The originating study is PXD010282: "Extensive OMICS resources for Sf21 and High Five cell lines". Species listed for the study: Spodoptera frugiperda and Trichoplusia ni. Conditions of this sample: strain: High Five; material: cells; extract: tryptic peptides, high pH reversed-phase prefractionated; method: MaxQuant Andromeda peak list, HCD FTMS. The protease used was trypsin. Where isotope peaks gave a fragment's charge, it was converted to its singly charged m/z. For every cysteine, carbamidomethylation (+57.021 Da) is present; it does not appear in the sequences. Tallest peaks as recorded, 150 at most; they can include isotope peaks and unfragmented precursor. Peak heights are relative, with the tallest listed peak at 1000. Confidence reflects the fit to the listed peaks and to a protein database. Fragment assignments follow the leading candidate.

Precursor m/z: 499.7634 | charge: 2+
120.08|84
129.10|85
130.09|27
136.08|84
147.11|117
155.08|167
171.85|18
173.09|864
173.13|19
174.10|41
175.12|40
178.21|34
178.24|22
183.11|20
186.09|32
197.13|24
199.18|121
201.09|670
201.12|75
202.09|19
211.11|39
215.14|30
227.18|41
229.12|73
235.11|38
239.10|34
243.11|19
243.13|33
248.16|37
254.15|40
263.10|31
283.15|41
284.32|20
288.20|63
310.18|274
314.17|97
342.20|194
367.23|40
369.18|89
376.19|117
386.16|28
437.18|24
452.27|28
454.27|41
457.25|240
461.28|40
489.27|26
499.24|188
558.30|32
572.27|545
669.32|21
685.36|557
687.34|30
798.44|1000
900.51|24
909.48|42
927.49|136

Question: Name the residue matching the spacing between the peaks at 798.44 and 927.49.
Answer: Observed 129.05, residue mass 129.04, matched to glutamate (E).

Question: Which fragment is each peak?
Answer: 798.44 is y6; 173.09 is a2; 201.09 is b2; 685.36 is y5; 572.27 is y4; 310.18 is y2; 457.25 is y3; 342.20 is internal LID; 927.49 is y7; 199.18 is internal LI-CO; 147.11 is y1; 376.19 is internal IDF; 314.17 is b3; 129.10 is y1-H2O; 136.08 is imm. Y; 120.08 is imm. F; 201.12 is internal ID-CO; 229.12 is internal ID; 909.48 is y7-H2O; 227.18 is internal LI; 174.10 is a2 M+1; 235.11 is internal DF-CO; 243.13 is internal EL; 263.10 is internal DF; 215.14 is internal EL-CO; 130.09 is y1-NH3; 489.27 is internal LIDF; 202.09 is b2 M+1

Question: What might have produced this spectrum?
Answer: AELIDFYK
Confidence in the match: secure, 99%
Close rivals: none in contention

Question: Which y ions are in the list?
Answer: y1, y2, y3, y4, y5, y6 and y7.

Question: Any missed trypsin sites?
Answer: No.

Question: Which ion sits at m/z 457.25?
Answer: What appears at m/z 457.25 is y3, namely the last 3 residues (FYK), charge 1+.